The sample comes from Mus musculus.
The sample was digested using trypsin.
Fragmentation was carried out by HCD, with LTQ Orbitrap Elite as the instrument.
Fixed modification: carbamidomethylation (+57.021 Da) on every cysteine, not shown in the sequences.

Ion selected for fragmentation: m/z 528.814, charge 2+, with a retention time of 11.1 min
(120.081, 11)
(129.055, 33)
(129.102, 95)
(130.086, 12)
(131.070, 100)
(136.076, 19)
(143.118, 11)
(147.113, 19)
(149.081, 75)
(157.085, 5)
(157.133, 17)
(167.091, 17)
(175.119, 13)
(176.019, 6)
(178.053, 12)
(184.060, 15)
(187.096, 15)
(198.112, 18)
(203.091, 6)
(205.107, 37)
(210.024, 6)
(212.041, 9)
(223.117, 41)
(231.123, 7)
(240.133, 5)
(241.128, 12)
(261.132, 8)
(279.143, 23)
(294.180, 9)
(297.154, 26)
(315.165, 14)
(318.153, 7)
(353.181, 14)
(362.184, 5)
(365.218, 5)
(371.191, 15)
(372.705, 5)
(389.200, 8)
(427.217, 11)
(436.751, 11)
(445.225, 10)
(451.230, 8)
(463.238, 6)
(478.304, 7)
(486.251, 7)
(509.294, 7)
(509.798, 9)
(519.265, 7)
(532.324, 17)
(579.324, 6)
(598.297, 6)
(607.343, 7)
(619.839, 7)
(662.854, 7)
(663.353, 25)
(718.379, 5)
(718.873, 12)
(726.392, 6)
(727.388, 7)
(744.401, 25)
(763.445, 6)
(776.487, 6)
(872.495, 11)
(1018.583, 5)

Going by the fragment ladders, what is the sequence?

Neutral mass 1055.613 Da (precursor m/z 528.814, 2+).

Start at 19.018 (water plus a proton) and follow the y series from the C-terminus:
y1 147.113: +128.095 = K
y2 294.180: +147.067 = F
y3 365.218: +71.038 = A
y4 478.304: +113.086 = L/I
y5 607.343: +129.039 = E
y6 744.401: +137.058 = H
y7 872.495: +128.094 = K
Interval from the last y ion to the full peptide (MH+): 184.13 = perhaps A + L/I (order unknown)

Take a proton (1.007) as the start and read the b series from the N-terminus:
b? 579.324: +578.317 = an open gap
b? 763.445: +184.121 = perhaps A + L/I (order unknown)
Step from the final b ion to the whole peptide (MH+ - H2O): 275.17 = perhaps F + K (order unknown)

Partial sequence: <184.13>KHELAFK. I and L are not distinguished.

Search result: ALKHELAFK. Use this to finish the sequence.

AL weighs 184.121, for the gap of 184.13.
The whole peptide comes to 1055.613 Da, against 1055.613 measured.

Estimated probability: 99%
Explained peaks: y1 +K 147.113, y2 +F 294.180, y3 +A 365.218, y4 +L 478.304, y5 +E 607.343, y6 +H 744.401, y6²⁺ 372.705, y7 +K 872.495, y7²⁺ 436.751, b5 579.324, b7 +LA 763.445, y1-H2O 129.102, y1-NH3 130.086, y6-H2O 726.392, a2 157.133, imm(F) 120.081